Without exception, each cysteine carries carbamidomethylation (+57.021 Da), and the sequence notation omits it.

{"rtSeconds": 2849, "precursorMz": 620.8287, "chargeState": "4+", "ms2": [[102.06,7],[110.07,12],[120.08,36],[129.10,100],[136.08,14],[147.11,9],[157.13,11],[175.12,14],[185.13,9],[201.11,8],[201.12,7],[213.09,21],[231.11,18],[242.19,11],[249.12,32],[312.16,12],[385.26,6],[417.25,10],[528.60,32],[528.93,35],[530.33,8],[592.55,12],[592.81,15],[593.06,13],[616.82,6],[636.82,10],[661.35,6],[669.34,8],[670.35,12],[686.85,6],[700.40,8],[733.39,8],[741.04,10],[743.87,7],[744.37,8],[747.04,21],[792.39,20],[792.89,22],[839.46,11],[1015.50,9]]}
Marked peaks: 102.06 is E immonium; 110.07 is H immonium; 175.12 is y1; 242.19 is b2; 417.25 is y3; 530.33 is y4; 592.55 is y20^4+; 592.81 is y20^4+ isotope; 593.06 is y20^4+ 2nd isotope; 669.34 is y11^2+; 733.39 is y12^2+; 747.04 is y19^3+
Candidate: LKEEMEGVVKELAENNHILER
Confidence in the match: 90%
Alternative assignments: -
Chemical formula: C106H178N30O36S
Cleavages seen: 7 of 20
Protein: Serine/threonine-protein kinase TBK1 (TBK1, Q9UHD2)
Protein positions: 693-713
Measured neutral mass: 2479.286 Da
Stretches of unproven order: E3-V9, E11-H17, L19-E20

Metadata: In terms of species, the sample is from Homo sapiens. Experimental condition: strain: HEK293T; medium: DMEM with 10% fetal calf serum and 2 mM glutamine; method: Q Exactive, HCD, label-free. enzyme=trypsin. Fragmentation used: HCD.